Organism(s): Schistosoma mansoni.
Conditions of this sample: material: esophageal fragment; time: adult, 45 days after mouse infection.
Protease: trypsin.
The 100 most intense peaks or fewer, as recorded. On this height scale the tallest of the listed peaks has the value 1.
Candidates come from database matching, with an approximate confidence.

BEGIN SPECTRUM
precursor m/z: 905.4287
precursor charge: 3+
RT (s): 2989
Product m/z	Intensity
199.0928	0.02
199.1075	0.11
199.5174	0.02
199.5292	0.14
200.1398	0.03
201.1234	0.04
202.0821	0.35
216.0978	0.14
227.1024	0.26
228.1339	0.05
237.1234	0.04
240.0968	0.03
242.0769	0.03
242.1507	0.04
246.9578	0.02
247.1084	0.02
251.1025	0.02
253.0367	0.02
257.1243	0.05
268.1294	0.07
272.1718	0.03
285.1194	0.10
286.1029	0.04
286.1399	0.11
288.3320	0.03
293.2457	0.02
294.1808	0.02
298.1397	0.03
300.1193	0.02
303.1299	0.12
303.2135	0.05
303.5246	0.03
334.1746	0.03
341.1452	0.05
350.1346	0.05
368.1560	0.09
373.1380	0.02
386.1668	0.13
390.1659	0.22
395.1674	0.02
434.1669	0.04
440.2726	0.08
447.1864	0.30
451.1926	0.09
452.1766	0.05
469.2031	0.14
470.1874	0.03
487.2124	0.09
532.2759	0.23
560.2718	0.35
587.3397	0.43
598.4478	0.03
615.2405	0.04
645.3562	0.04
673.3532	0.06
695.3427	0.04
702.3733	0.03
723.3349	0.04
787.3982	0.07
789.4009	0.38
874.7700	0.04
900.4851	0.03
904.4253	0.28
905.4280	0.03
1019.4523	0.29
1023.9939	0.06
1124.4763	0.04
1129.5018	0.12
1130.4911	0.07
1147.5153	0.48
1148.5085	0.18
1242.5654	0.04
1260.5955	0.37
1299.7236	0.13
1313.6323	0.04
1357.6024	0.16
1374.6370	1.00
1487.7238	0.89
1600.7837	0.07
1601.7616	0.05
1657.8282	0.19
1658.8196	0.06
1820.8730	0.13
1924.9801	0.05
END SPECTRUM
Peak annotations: 199.1075 [int(PE-CO)] | 200.1398 [int(IN-CO)] | 202.0821 [b2] | 216.0978 [int(NT)] | 227.1024 [int(PE)] | 228.1339 [int(IN)] | 242.1507 [int(IQ)] | 285.1194 [b3-H2O] | 286.1029 [b3-NH3] | 303.1299 [b3] | 303.2135 [y2] | 334.1746 [int(YGI)] | 350.1346 [int(EYG)] | 386.1668 [b4-H2O] | 390.1659 [int(YPE)] | 440.2726 [y3] | 447.1864 [int(PEYG)] | 487.2124 [b5-H2O] | 560.2718 [int(PEYGI)] | 587.3397 [y4] | 673.3532 [int(PEYGII)] | 702.3733 [y5] | 789.4009 [y6] | 905.4280 [precursor^3] | 1019.4523 [y8] | 1023.9939 [y17^2] | 1129.5018 [y9-H2O] | 1130.4911 [y9-NH3] | 1147.5153 [y9] | 1148.5085 [y9+i] | 1260.5955 [y10] | 1357.6024 [y11-NH3] | 1374.6370 [y11] | 1487.7238 [y12] | 1657.8282 [y14] | 1658.8196 [y14+i]
Best match: SNTTTYPEYGIINIQDDSDFHKR
Confidence: 0.99
Chemical formula: C118H176N32O42
Calculated mass: 2713.2620 Da
Error: +0.8 ppm
Cleavage: one end was not made by the enzyme